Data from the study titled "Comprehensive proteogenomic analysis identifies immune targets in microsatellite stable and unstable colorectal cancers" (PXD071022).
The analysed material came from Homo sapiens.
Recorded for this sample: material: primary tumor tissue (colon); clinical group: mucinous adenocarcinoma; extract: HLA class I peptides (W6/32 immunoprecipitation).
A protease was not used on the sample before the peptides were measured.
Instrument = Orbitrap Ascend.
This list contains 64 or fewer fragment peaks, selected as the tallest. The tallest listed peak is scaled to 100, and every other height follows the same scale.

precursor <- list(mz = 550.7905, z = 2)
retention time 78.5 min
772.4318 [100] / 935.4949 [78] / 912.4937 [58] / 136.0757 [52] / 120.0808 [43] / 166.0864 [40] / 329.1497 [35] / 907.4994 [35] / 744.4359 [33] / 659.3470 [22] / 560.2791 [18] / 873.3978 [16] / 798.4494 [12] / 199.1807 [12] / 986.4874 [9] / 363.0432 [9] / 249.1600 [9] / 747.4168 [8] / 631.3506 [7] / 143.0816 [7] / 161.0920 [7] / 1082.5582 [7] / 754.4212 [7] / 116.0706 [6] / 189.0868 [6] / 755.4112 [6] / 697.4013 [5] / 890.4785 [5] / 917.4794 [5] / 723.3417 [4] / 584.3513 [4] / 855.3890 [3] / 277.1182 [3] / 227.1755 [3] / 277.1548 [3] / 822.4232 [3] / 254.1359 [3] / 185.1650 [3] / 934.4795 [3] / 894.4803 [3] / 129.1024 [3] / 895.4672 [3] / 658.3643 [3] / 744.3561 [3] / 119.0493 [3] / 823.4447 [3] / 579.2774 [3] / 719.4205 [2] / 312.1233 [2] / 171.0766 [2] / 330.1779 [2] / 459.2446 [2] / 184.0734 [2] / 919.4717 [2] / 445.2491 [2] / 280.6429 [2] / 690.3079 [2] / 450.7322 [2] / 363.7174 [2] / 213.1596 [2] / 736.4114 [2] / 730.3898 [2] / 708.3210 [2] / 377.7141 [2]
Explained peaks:
- 166.0864: y1 +F
- 329.1497: y2 +Y
- 697.4013: y5 +RVL
- 798.4494: y6 +T
- 912.4937: y7 +N
- 189.0868: b2 +ST
- 560.2791: b5 +NTR
- 280.6429: b5^2
- 659.3470: b6 +V
- 330.1779: b6^2
- 772.4318: b7 +L
- 935.4949: b8 +Y
- 894.4803: y7-H2O
- 895.4672: y7-NH3
- 171.0766: b2-H2O
- 754.4212: b7-H2O
- 755.4112: b7-NH3
- 377.7141: b7-H2O^2
- 917.4794: b8-H2O
- 459.2446: b8-H2O^2
- 161.0920: a2
- 631.3506: a6
- 744.4359: a7
- 907.4994: a8
- 185.1650: internal-VL-CO
- 213.1596: internal-VL
- 249.1600: internal-LY-CO
- 277.1548: internal-LY
- 120.0808: imm F
- 136.0757: imm Y
Candidate sequences:
1) STNTRVLYF	99%
Elemental formula: C50H77N13O15
Calculated monoisotopic mass: 1099.5662 Da
Mass error: +0.2 ppm
From protein: Transmembrane emp24 domain-containing protein 10 (TMED10, P49755)
Position in protein: 181-189
Species: Homo sapiens
Observed mass: 1099.566 Da
Residues the ladder does not order: S1-T2